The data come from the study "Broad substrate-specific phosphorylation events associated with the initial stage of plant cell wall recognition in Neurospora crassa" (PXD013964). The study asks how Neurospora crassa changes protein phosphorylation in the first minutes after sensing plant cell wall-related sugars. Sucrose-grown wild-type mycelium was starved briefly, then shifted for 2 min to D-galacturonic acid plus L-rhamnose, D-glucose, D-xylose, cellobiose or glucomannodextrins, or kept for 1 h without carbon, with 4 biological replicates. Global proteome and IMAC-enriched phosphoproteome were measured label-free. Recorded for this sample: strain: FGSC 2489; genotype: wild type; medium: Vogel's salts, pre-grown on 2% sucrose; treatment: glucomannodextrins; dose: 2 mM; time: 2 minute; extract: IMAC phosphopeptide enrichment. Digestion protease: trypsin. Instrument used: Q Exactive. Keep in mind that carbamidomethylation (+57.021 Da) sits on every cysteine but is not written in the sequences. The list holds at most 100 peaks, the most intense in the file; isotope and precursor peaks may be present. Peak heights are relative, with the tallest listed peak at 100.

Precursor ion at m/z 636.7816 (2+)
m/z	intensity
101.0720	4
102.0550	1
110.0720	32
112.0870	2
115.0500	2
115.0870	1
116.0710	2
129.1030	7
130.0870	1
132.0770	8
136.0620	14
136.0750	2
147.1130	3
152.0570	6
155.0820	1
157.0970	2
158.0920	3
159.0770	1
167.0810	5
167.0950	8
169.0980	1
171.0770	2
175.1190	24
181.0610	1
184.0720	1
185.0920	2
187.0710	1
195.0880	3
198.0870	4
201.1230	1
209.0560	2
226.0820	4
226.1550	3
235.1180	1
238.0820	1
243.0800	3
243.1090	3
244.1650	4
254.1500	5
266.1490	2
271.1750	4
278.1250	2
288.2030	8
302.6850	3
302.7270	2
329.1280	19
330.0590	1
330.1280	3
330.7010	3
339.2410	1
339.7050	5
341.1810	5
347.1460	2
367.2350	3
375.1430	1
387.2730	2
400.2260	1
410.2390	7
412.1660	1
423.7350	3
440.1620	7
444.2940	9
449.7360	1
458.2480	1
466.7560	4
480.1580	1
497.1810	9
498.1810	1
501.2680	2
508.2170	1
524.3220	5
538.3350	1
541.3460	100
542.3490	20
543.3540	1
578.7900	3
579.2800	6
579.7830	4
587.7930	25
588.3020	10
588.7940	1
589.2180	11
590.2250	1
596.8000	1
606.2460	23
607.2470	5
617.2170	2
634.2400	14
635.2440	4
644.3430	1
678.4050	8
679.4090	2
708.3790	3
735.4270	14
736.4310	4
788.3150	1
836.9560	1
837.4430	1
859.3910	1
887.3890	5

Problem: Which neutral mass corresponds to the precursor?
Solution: From (m/z − 1.00728) × 2 we get 1271.549 Da.

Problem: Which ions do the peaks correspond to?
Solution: y(1) = 175.1190, y(2) = 288.2030, y(3) = 387.2730, y(4) = 444.2940, y(5) = 541.3460, y(5)++ = 271.1750, y(6) = 678.4050, y(6)++ = 339.7050, y(7) = 735.4270, b(2) = 243.0800, y(1)-NH3 = 158.0920, y(5)-NH3 = 524.3220, y(8)-NH3++ = 423.7350, y(9)-H3PO4++ = 466.7560, b(4)-H3PO4 = 440.1620, b(5)-H3PO4 = 497.1810, b(6)-H3PO4 = 634.2400, b(8)-H3PO4 = 788.3150, b(9)-H3PO4 = 887.3890, parent-H3PO4++ = 587.7930, GV-CO internal = 129.1030, PG internal = 155.0820, GV internal = 157.0970, GH internal = 195.0880, HP internal = 235.1180, PGV internal = 254.1500, PGVI internal = 367.2350, immonium Q = 101.0720, immonium H = 110.0720, immonium R-NH3 = 112.0870, b(5)-H3PO4 iso1 = 498.1810, y(5) iso1 = 542.3490, y(5) iso2 = 543.3540, b(6)-H3PO4 iso1 = 635.2440, y(6) iso1 = 679.4090, y(7) iso1 = 736.4310

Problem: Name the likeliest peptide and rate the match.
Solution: {"(pyro)-QMS(ph)QGHPGVIR": 0.99}

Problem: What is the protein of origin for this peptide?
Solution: Transcription factor MST12 (pp-1, Q1K623), residues 563 to 573.

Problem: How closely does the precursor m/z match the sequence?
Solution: Theoretical m/z 636.7814; mass error +0.3 ppm.